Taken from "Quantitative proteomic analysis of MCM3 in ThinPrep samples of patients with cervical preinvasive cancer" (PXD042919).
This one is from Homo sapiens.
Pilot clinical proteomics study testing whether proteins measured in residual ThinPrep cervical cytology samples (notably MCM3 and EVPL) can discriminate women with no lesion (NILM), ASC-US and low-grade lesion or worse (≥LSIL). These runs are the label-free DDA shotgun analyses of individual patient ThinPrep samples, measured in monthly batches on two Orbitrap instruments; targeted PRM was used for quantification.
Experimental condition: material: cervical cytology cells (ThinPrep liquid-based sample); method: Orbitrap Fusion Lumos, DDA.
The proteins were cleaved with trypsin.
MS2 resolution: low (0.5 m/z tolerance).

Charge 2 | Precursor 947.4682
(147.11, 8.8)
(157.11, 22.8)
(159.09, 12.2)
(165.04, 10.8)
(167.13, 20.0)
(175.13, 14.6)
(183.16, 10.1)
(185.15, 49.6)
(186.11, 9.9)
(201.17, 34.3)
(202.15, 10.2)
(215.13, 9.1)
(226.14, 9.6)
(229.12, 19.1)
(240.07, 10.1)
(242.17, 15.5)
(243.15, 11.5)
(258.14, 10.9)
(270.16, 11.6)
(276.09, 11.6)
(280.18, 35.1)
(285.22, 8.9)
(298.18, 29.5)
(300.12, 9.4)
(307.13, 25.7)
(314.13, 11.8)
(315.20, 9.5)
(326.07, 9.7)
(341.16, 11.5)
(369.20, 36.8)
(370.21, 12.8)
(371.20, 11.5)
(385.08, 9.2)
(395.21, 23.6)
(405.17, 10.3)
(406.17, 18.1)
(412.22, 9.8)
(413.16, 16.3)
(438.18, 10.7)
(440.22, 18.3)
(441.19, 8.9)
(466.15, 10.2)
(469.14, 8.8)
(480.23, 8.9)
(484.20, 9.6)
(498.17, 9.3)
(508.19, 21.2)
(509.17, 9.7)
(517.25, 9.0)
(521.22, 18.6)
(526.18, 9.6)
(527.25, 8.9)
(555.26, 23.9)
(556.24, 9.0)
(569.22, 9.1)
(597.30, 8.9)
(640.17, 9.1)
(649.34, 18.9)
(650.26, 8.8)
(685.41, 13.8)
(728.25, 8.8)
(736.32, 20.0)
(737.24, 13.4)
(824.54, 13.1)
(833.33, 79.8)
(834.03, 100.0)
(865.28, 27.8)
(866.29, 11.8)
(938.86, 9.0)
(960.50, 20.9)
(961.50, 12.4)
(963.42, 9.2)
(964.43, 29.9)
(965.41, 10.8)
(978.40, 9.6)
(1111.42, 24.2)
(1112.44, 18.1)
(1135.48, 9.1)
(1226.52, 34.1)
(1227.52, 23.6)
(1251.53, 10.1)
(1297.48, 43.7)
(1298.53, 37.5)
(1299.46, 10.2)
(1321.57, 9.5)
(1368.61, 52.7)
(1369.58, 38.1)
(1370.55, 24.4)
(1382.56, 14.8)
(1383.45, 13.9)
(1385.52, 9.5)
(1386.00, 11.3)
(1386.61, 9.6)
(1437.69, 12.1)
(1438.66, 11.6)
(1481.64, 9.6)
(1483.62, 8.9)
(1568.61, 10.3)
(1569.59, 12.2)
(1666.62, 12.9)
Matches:
1. DLPSLAADFVESKDVC(cam)K, near certain, 99%
Mods: carbamidomethylation on C16; Formula: C82H132N20O29S; Calculated mass: 1892.9190 Da; Matched intensity: 43%; Bond coverage: 14 of 16; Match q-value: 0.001; Protein match: Albumin (ALB, P02768); Organism: Homo sapiens; Measured neutral mass: 1892.922 Da; Cleavage: one end was not made by the enzyme
Matched peaks:
833.33,y15²⁺
1368.61,y12
1297.48,y11
1369.58,y12 M+1
1298.53,y11 M+1
201.17,a2
1226.52,y10
964.43,y8
298.18,a3
865.28,y7
307.13,y2
1111.42,y9
395.21,b4-H2O
508.19,b5-H2O
736.32,y6
229.12,b2
649.34,y5 or y11²⁺
521.22,y4
1112.44,y9 M+1
406.17,y3
413.16,b4
866.29,y7 M+1
965.41,y8 M+1
1568.61,y14
509.17,b5-H2O M+1
326.07,b3
1481.64,y13
526.18,b5
498.17,a5
385.08,a4
569.22,a6
597.30,b6
147.11,y1